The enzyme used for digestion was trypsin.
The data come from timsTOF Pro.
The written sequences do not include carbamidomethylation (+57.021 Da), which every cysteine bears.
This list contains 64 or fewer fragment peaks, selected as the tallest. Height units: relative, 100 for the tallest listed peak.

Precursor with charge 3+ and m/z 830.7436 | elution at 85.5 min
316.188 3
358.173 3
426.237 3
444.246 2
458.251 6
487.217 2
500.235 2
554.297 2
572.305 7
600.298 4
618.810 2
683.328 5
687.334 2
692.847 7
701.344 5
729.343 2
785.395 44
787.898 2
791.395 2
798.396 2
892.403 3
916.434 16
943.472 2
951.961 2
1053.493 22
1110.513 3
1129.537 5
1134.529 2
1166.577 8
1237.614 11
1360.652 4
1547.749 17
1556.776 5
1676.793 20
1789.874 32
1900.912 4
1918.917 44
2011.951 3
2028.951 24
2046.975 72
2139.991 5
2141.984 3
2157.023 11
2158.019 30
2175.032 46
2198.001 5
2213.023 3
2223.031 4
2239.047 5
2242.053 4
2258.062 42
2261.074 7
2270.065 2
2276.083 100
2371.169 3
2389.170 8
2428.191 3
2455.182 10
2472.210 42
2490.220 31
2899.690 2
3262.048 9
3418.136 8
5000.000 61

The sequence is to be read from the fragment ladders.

The precursor ion at m/z 830.7436 carries charge 3+, so its neutral mass is 2489.209 Da.

Take water plus a proton (19.018) as the start and read the y series from the C-terminus:
y ion 458.251: +439.233 = an unassigned stretch
y ion 785.395: +327.144 = an unassigned stretch
y ion 916.434: +131.039 = M
y ion 1053.493: +137.059 = H
y ion 1166.577: +113.084 = L/I
y ion 1237.614: +71.037 = A
y ion 1547.749: +310.135 = a gap that may be F + Y (this step gives no order)
y ion 1676.793: +129.044 = E
y ion 1789.874: +113.081 = L/I
y ion 1918.917: +129.043 = E
y ion 2046.975: +128.058 = Q
y ion 2175.032: +128.057 = Q
y ion 2276.083: +101.051 = T
y ion 2389.170: +113.087 = L/I
Remaining mass between the last y ion and MH+: 101.05 = T

b series read N-terminus first; origin at a proton (1.007):
b ion 316.188: +315.181 = an unassigned stretch
b ion 444.246: +128.058 = Q
b ion 572.305: +128.059 = Q
b ion 701.344: +129.039 = E
b ion 943.472: +242.128 = a gap that may be E + L/I, or K + N (this step gives no order)

So far the sequence reads TLTQQELE[310.135 Da]ALHM[327.144 Da][439.233 Da], with masses in place of the unread parts. L stands for leucine or isoleucine, which have the same mass.

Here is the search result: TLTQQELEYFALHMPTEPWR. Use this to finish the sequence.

310.135: YF, 310.132 by calculation
327.144: PTE, 327.143 by calculation
439.233: PWR, 439.233 by calculation
Calculated mass 2489.205 Da; observed 2489.209 Da.

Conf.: 99%
Labelled peaks: 316.19 [b3], 358.17 [internal TQQ], 426.24 [b4-H2O], 444.25 [b4], 458.25 [y3], 487.22 [internal TQQE], 500.24 [internal QELE], 554.30 [b5-H2O], 572.31 [b5], 692.85 [y11²⁺], 701.34 [b6], 785.40 [y6], 787.90 [b13²⁺], 916.43 [y7], 943.47 [b8], 1053.49 [y8], 1129.54 [y18-H2O²⁺], 1166.58 [y9], 1237.61 [y10], 1547.75 [y12], 1556.78 [b13-H2O], 1676.79 [y13], 1789.87 [y14], 1900.91 [y15-H2O], 1918.92 [y15], 2028.95 [y16-H2O], 2046.98 [y16], 2157.02 [y17-H2O], 2158.02 [y17-NH3], 2175.03 [y17], 2258.06 [y18-H2O], 2276.08 [y18], 2371.17 [y19-H2O], 2389.17 [y19], 2490.22 [precursor]